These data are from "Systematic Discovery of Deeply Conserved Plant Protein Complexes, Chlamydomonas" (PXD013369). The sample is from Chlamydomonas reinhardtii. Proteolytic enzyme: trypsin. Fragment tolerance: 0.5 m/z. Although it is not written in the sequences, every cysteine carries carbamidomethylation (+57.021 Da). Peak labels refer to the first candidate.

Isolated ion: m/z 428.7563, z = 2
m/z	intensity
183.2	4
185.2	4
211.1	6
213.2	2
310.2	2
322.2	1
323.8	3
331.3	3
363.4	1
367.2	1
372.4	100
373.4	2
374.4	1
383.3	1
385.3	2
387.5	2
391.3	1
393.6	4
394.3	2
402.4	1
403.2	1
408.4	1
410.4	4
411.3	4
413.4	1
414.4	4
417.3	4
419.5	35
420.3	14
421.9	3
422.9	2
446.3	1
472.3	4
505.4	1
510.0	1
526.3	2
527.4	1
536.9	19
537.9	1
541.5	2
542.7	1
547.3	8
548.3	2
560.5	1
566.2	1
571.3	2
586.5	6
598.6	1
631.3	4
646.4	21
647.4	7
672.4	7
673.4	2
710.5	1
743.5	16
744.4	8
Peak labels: {"y3 +AIK": 331.3, "y5 +TD": 547.3, "y6 +V": 646.4, "y6^2": 323.8, "y7 +P": 743.5, "y7^2": 372.4, "b2 +LP": 211.1, "b4 +VT": 411.3, "b5 +D": 526.3, "a2": 183.2, "p-H2O^2": 419.5, "y5 13C": 548.3, "y6 13C": 647.4, "y7 13C": 744.4}
Match: LPVTDAIK
Certainty: 0.99
Modifications: none
Elemental formula: C39H69N9O12
Calculated mass: 855.5066 Da
Precursor error: -9.9 ppm
Matched intensity: 65%
Backbone bonds with an ion: 5 of 7
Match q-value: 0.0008
Protein: Sigma 54 modulation/S30EA ribosomal protein C-terminal domain-containing protein (CHLRE_05g237450v5, A0A2K3DSW0)
Position in protein: 79-86
Protein's organism: Chlamydomonas reinhardtii
Neutral mass: 855.498 Da